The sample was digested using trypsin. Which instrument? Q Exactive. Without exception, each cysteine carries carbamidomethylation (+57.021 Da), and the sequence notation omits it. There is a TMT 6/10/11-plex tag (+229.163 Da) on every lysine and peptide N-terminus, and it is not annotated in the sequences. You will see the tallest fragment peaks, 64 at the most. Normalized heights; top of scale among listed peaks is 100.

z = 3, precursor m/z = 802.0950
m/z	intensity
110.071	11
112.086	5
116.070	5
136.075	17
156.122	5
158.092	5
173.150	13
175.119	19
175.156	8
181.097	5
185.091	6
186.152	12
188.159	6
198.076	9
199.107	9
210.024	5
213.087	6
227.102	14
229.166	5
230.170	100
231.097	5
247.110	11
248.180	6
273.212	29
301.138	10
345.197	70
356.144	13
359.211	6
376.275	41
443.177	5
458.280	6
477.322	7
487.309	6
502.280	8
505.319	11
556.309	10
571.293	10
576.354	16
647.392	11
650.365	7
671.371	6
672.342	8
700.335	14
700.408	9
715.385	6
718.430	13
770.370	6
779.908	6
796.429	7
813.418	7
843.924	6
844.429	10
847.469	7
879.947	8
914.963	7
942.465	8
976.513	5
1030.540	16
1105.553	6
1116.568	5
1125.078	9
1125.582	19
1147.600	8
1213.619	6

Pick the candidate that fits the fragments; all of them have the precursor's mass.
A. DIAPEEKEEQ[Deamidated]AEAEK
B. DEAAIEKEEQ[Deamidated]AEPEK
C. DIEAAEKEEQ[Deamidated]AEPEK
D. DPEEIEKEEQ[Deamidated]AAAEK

Option D.

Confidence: 99%
Fragment annotation: whole tag 230.170, b1 345.197, internal PEE 356.144, y1 376.275, y2-H2O 487.309, y2 505.319, b3 571.293, y3 576.354, y4 647.392, b7++ 650.365, a4 672.342, b4 700.335, y5 718.430, y10++ 796.429, b5 813.418, b10++ 843.924, b10++ iso1 844.429, y6 847.469, b12++ 914.963, b6 942.465, y7 976.513, y14++ 1030.540, y8 1105.553